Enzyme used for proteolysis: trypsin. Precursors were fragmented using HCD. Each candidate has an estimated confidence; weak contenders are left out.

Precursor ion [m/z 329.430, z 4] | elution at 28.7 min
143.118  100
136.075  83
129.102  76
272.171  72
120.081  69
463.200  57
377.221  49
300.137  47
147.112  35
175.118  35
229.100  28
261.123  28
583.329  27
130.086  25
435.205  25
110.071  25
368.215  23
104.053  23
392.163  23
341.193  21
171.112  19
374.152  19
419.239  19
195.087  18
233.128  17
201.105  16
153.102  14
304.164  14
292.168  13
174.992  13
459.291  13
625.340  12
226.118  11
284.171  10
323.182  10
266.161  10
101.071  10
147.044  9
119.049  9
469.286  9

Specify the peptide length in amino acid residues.
Its length is 12 residues.

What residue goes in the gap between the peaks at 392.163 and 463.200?
A difference of 71.037 is observed; it matches alanine (A), residue mass 71.037.

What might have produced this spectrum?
{"YPMAVGLNKGHK": 0.99}

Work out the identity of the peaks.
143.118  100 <int(AV-CO)>
136.075  83 <immonium Y>
129.102  76 <y1-H2O+>
272.171  72 <unassigned>
120.081  69 <unassigned>
463.200  57 <b4+>
377.221  49 <y7++>
300.137  47 <int(PMA)>
147.112  35 <y1+>
175.118  35 <unassigned>
229.100  28 <int(PM)>
261.123  28 <b2+>
583.329  27 <y5+>
130.086  25 <y1-NH3+>
435.205  25 <a4+>
110.071  25 <immonium H>
368.215  23 <unassigned>
104.053  23 <immonium M>
392.163  23 <b3+>
341.193  21 <y3+>
171.112  19 <int(AV)>
374.152  19 <b3-H2O+>
419.239  19 <unassigned>
195.087  18 <int(GH)>
233.128  17 <a2+>
201.105  16 <int(PM-CO)>
153.102  14 <unassigned>
304.164  14 <unassigned>
292.168  13 <y5++>
174.992  13 <unassigned>
459.291  13 <unassigned>
625.340  12 <unassigned>
226.118  11 <unassigned>
284.171  10 <y2+>
323.182  10 <y3-H2O+>
266.161  10 <y2-H2O+>
101.071  10 <unassigned>
147.044  9 <unassigned>
119.049  9 <unassigned>
469.286  9 <y4+>

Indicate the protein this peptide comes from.
Large ribosomal subunit protein eL36 (RPL36, Q9Y3U8), residues 5 to 16.

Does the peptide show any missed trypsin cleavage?
Missed after K9; count 1.

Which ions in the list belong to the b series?
b2, b3 and b4.